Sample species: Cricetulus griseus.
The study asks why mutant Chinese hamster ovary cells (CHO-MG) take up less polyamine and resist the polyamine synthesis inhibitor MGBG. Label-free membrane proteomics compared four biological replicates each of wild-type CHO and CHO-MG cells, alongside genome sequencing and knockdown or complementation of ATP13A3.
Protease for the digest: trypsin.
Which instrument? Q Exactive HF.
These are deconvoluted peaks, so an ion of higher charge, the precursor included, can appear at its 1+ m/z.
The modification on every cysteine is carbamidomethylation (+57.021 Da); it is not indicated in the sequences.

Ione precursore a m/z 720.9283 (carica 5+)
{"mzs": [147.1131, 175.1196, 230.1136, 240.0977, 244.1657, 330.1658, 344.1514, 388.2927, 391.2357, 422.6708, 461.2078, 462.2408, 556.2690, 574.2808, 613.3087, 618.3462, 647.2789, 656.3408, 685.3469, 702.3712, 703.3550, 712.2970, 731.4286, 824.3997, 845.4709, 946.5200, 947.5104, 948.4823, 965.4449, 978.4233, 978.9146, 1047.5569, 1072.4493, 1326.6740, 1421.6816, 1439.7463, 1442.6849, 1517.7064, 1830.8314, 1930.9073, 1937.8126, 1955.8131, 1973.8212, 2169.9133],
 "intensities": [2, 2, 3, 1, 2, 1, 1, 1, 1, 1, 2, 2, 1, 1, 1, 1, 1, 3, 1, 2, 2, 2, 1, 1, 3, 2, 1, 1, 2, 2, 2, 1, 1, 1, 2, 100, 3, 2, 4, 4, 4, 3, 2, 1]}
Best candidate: EQHQHSDLDSNQTHSAGTMTSSSSTTNIDDLKK
Estimated confidence: fairly confident, 90%
Mods: none
Chemical formula: C143H230N46O61S
Monoisotopic mass: 3599.6030 Da
Precursor mass error: +0.6 ppm
Explained intensity: 15%
Precursor neutral mass: 3599.605 Da
Assigned peaks:
147.1131 → y1
230.1136 → a2
240.0977 → b2-H2O
388.2927 → y3
422.6708 → b7-H2O++
618.3462 → y5
731.4286 → y6
845.4709 → y7
946.5200 → y8
978.4233 → b18-H2O++
978.9146 → b18-NH3++
1047.5569 → y9
1072.4493 → b9-H2O
1955.8131 → b18-H2O
1973.8212 → b18